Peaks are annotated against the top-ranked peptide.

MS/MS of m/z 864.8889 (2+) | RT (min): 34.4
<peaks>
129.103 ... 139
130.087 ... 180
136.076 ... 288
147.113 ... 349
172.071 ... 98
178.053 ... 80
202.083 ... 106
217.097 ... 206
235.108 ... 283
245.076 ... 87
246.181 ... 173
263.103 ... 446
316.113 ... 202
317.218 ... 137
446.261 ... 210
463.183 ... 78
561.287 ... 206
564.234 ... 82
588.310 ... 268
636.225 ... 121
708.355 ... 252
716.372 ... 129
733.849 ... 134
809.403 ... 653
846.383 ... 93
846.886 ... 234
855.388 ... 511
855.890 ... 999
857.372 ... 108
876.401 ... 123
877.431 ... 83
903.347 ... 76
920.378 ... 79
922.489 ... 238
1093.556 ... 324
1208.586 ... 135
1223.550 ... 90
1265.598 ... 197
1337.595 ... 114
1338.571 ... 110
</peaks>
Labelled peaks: 147.113 = y1 +K, 246.181 = y2 +V, 317.218 = y3 +A, 446.261 = y4 +E, 561.287 = y5 +D, 708.355 = y6 +F, 809.403 = y7 +T, 922.489 = y8 +I, 1093.556 = y10 +GN, 1208.586 = y11 +D, 1265.598 = y12 +G, 733.849 = y14^2+ +SN, 263.103 = b2 +FD, 636.225 = b6, 920.378 = b9 +GNI, 129.103 = y1-H2O, 130.087 = y1-NH3, 903.347 = b9-NH3, 235.108 = a2, 855.890 = precursor-H2O^2+, 172.071 = internal NG, 202.083 = internal SN, 245.076 = internal DE, 316.113 = internal DEA, 463.183 = internal FDEA
Match: FDSNGDGNITFDEAVK
How sure: 0.99
Formula: C74H109N19O29
Bond coverage: 12 of 15
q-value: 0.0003
Protein: Calcium-binding protein A (cbpA, P42529)
Location: 16-31
Protein's organism: Dictyostelium discoideum
Observed mass: 1727.763 Da
Residues the ladder does not order: F1-D2, S3-N4, G7-N8
Probably mixed in: GGLYGGPSYC[Carbamidomethyl]GAPTSQR [z=2] - 588.310 = y5, 716.372 = y7, 876.401 = y8, 1223.550 = y11, 1337.595 = y13, 1338.571 = b14

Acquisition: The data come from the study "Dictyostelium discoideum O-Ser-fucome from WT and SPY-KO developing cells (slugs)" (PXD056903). The sample comes from Dictyostelium discoideum. Sample details: strain: AX3; genotype: wild type; treatment: immunoprecipitation with anti-O-Ser-fucose antibody; extract: anti-FOS immunoprecipitate. The protease here was trypsin. Spectra were acquired by HCD fragmentation; the instrument was Q Exactive Plus.